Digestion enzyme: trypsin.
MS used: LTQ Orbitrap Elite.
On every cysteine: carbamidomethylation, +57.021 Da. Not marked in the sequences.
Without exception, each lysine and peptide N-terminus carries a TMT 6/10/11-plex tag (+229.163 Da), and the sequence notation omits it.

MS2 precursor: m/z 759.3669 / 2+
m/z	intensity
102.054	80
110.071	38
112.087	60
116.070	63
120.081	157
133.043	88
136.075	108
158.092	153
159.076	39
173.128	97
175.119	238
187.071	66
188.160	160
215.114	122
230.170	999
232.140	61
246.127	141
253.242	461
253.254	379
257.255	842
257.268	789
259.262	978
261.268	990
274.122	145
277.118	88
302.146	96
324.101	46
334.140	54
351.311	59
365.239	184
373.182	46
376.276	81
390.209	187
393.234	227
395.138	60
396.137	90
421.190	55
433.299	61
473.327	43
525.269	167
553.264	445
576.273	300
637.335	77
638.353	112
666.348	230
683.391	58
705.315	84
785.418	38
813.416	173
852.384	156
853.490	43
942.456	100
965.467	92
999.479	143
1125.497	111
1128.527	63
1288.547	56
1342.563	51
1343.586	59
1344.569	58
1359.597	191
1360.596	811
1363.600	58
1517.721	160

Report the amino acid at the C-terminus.
R (arginine).

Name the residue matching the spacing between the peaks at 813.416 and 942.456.
Taking the difference yields 129.040, in agreement with glutamate (E), residue mass 129.043.

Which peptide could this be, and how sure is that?
YCIFEGEASGR (confidence 99%)

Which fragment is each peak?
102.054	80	E immonium
110.071	38	unknown
112.087	60	R-NH3 immonium
116.070	63	unknown
120.081	157	F immonium
133.043	88	C(cam) immonium
136.075	108	Y immonium
158.092	153	y1-NH3
159.076	39	unknown
173.128	97	unknown
175.119	238	y1
187.071	66	unknown
188.160	160	unknown
215.114	122	y2-NH3
230.170	999	tag ion
232.140	61	y2
246.127	141	unknown
253.242	461	unknown
253.254	379	unknown
257.255	842	unknown
257.268	789	unknown
259.262	978	unknown
261.268	990	unknown
274.122	145	unknown
277.118	88	unknown
302.146	96	y3-NH3
324.101	46	unknown
334.140	54	internal-FEG
351.311	59	unknown
365.239	184	a1
373.182	46	y4-NH3
376.276	81	unknown
390.209	187	y4
393.234	227	b1
395.138	60	unknown
396.137	90	unknown
421.190	55	internal-CIF
433.299	61	unknown
473.327	43	unknown
525.269	167	a2
553.264	445	b2
576.273	300	y6
637.335	77	unknown
638.353	112	a3
666.348	230	b3
683.391	58	unknown
705.315	84	y7
785.418	38	a4
813.416	173	b4
852.384	156	y8
853.490	43	unknown
942.456	100	b5
965.467	92	y9
999.479	143	b6
1125.497	111	y10
1128.527	63	b7
1288.547	56	unknown
1342.563	51	unknown
1343.586	59	unknown
1344.569	58	unknown
1359.597	191	unknown
1360.596	811	unknown
1363.600	58	unknown
1517.721	160	precursor